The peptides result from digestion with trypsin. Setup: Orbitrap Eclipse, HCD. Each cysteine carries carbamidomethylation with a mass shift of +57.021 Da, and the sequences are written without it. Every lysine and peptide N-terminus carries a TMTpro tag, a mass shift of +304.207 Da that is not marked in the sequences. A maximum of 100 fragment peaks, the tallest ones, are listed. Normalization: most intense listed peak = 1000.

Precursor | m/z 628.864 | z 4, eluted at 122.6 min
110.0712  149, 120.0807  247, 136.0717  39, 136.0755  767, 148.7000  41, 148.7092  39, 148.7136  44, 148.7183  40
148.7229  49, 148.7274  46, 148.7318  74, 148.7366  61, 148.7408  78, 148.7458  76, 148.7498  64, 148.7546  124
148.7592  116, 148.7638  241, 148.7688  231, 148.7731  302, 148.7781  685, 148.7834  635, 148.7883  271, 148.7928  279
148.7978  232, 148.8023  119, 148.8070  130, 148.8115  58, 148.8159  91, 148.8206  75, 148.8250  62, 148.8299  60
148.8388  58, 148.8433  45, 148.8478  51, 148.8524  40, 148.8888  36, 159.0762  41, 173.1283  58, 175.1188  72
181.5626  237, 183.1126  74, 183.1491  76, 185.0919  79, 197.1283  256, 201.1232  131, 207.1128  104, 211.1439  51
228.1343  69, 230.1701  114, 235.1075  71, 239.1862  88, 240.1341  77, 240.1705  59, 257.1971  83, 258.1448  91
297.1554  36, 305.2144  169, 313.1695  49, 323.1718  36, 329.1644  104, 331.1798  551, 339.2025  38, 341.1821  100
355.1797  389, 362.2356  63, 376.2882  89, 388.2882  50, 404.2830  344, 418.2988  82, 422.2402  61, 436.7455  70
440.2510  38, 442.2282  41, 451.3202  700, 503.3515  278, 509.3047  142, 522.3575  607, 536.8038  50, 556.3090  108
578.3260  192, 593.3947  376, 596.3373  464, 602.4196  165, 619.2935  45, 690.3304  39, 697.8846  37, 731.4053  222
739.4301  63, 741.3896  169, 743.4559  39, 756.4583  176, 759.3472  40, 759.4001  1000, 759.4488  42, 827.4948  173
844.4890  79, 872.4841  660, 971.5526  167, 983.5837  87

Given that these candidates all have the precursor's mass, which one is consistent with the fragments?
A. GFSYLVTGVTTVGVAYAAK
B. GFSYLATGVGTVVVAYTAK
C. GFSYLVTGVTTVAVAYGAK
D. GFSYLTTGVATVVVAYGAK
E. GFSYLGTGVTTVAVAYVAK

The answer is A. Matched b and y ions per candidate: 12 for A, 7 for B, 9 for C, 7 for D and 7 for E.

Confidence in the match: very strong
Peaks accounted for: 120.0807 (F immonium); 136.0755 (Y immonium); 228.1343 (internal GVA); 240.1341 (internal VTG-H2O); 258.1448 (internal VTG); 305.2144 (tag ion); 362.2356 (b1); 451.3202 (y1); 509.3047 (b2); 522.3575 (y2); 578.3260 (b3-H2O); 593.3947 (y3); 596.3373 (b3); 731.4053 (a4); 739.4301 (y4-NH3); 741.3896 (b4-H2O); 756.4583 (y4); 759.4001 (b4); 827.4948 (y5); 844.4890 (a5); 872.4841 (b5); 971.5526 (b6); 983.5837 (y7)